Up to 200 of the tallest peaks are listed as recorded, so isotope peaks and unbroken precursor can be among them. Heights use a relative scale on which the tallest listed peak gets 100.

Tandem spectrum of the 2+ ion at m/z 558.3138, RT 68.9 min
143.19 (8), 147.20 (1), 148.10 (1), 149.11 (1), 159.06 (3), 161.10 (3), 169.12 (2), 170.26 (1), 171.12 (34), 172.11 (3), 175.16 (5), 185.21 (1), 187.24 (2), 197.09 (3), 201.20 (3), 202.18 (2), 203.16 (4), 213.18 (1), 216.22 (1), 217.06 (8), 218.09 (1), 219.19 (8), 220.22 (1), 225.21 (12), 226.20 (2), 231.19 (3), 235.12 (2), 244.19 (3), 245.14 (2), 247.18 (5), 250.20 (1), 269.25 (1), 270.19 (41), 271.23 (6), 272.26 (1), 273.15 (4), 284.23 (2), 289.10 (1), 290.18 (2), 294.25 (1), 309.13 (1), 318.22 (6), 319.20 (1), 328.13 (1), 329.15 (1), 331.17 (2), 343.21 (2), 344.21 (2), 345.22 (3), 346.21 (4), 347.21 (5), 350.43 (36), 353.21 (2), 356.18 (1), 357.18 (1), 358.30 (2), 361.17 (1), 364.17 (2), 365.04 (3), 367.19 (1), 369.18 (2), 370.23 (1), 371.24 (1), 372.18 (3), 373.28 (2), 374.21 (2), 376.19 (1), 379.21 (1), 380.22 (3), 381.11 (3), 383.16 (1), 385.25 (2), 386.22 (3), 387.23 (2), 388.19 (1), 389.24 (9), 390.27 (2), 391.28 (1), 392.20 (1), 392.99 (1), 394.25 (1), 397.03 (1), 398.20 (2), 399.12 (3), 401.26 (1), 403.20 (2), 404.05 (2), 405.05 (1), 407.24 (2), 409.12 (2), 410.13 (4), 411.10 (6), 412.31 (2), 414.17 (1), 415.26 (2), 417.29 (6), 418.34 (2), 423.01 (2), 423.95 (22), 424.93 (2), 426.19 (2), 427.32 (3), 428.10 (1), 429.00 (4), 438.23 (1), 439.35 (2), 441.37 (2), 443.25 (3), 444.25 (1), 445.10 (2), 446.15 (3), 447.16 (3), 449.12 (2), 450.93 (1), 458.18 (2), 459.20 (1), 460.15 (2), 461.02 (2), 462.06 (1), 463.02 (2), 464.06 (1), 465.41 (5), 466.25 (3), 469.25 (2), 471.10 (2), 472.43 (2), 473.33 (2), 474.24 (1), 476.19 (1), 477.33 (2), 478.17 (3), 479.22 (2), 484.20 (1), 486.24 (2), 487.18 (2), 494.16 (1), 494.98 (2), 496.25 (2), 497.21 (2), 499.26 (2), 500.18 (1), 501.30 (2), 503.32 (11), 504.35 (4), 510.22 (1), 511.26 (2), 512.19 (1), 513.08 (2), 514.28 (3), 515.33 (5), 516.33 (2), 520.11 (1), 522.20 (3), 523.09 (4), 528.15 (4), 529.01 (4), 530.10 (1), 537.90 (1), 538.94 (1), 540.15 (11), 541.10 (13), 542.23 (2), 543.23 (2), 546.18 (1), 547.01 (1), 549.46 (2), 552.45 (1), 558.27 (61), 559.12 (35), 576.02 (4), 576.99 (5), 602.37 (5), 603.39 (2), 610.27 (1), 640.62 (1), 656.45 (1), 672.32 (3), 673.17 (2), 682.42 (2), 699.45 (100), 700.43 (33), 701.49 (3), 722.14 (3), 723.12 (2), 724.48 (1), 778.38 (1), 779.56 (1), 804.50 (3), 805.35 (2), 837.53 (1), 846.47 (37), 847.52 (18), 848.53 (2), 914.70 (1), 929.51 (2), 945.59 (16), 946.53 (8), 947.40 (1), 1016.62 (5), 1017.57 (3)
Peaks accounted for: a2+ (143.19), b2+ (171.12), y1+ (175.16), b3+ (270.19), y2-NH3+ (273.15), y3+ (347.21), y7++ (350.43), a4+ (389.24), b4+ (417.29), b4+ isotope (418.34), y8++ (423.95), y5-NH3+ (486.24), y5+ (503.32), y5+ isotope (504.35), b5+ (514.28), y6+ (602.37), y6+ isotope (603.39), y7-NH3+ (682.42), y7+ (699.45), y7+ isotope (700.43), y8+ (846.47), y8+ isotope (847.52), y9+ (945.59), y9+ isotope (946.53), y10+ (1016.62), y10+ isotope (1017.57)
Candidate: VAVFPVGVGDR
Estimated probability: 0.99
Mods: none; Molecular formula: C51H82N14O14; Calculated monoisotopic mass: 1114.6135 Da; Mass error: -0.4 ppm; Bonds covered: 8 of 10; Neutral mass: 1114.613 Da; Order taken from the database: G7-V8, G9-D10

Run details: Experimental condition: material: plasma extracellular vesicles. Protease used: trypsin. Acquired on Orbitrap Fusion Lumos with HCD. MS2 resolution: low (0.5 m/z tolerance).